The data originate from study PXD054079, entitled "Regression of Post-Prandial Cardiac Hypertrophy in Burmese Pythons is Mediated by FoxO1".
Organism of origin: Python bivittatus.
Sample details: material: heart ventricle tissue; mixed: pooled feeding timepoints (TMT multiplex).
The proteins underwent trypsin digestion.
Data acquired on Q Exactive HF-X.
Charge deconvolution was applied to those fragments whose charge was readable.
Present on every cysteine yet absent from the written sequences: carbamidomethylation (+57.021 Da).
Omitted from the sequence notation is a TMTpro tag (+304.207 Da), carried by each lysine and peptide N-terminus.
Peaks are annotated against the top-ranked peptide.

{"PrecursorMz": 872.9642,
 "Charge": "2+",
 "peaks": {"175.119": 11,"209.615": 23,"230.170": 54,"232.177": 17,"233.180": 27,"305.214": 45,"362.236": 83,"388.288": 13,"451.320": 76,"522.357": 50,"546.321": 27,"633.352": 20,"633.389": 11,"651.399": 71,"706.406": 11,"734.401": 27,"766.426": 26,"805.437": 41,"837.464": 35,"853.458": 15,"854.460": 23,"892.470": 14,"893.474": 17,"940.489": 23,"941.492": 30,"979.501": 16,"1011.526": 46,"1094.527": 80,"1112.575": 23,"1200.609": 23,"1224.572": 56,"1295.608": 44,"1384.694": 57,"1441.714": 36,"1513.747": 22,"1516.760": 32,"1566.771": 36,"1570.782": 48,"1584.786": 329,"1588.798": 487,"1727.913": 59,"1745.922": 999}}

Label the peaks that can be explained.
{"451.320": "y1 +K", "522.357": "y2 +A", "651.399": "y3 +E", "766.426": "y4 +N[Deamidated]", "853.458": "y5 +S", "940.489": "y6 +S", "1011.526": "y7 +A", "1112.575": "y8 +T", "362.236": "b1 +G", "546.321": "b3 +PS", "633.352": "b4 +S", "734.401": "b5 +T", "805.437": "b6 +A", "892.470": "b7 +S", "979.501": "b8 +S", "1094.527": "b9 +N[Deamidated]", "633.389": "y3-H2O", "706.406": "a5", "305.214": "cleaved tag"}

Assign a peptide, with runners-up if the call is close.
GPSSTASSN[Deamidated]EAK
Conf.: 99%
Next best: none

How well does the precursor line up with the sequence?
m/z calculated: 872.9641. Resulting error: +0.1 ppm.

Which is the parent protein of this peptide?
LIM domain-containing protein 2 (LIMD2, A0A9F2QW75), residues 6 to 17.